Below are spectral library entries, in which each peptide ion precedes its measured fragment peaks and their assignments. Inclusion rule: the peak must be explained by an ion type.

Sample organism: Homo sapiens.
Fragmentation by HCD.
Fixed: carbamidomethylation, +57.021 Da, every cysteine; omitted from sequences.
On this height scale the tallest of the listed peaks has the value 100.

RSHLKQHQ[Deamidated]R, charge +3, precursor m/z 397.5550
110.072|31 (immonium H)
112.088|11 (immonium R-NH3)
175.119|42 (y1)
191.103|15 (b3(2+))
221.117|11 (y3(2+))
251.149|6 (int(HL))
276.631|19 (y4-NH3(2+))
304.162|22 (y2)
311.693|25 (b5(2+))
349.192|16 (y5(2+))
353.203|24 (a3)
364.173|9 (b3-NH3)
366.717|10 (b6-H2O(2+))
367.210|10 (b6-NH3(2+))
375.723|19 (b6(2+))
381.199|100 (b3)
391.550|8 (parent-H2O(3+))
391.880|42 (parent-NH3(3+))
405.732|12 (y6(2+))
424.193|8 (y3-NH3)
441.221|73 (y3)
444.252|9 (b7(2+))
466.289|60 (a4)
494.284|53 (b4)
517.777|9 (y8(2+))
552.254|24 (y4-NH3)
569.279|100 (y4)
622.379|23 (b5)
697.372|47 (y5)
810.452|10 (y6)
Probability correct: 99%

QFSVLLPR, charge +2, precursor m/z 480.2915
120.082|22 (immonium F)
158.094|9 (y1-NH3)
159.114|17 (int(SV-CO))
175.120|27 (y1)
187.110|11 (int(SV))
248.141|14 (a2)
254.162|3 (y2-H2O)
255.147|40 (y2-NH3)
258.126|23 (b2-H2O)
259.110|9 (b2-NH3)
272.174|41 (y2)
300.194|10 (int(SVL))
345.159|13 (b3-H2O)
346.142|7 (b3-NH3)
385.259|34 (y3)
444.227|8 (b4-H2O)
445.211|4 (b4-NH3)
471.285|23 (parent-H2O(2+))
498.344|100 (y4)
557.315|6 (b5-H2O)
597.415|22 (y5)
684.445|95 (y6)
831.513|3 (y7)
Probability correct: 99%

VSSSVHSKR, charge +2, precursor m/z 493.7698
110.072|12 (immonium H)
159.112|30 (a2)
169.097|7 (b2-H2O)
175.118|29 (y1)
187.107|27 (b2)
256.129|12 (b3-H2O)
264.156|13 (y4(2+))
303.214|5 (y2)
313.689|7 (y5(2+))
343.161|15 (b4-H2O)
353.191|4 (int(HSK))
357.206|18 (y6(2+))
361.171|5 (b4)
390.245|31 (y3)
391.717|13 (y7-H2O(2+))
400.722|55 (y7(2+))
435.232|9 (y8-H2O(2+))
444.238|100 (y8(2+))
484.765|25 (parent-H2O(2+))
510.280|4 (y4-NH3)
527.304|73 (y4)
597.301|6 (b6)
626.374|25 (y5)
713.406|28 (y6)
782.420|4 (y7-H2O)
783.415|5 (y7-NH3)
800.437|74 (y7)
812.425|5 (b8)
869.456|4 (y8-H2O)
887.468|62 (y8)
Probability correct: 99%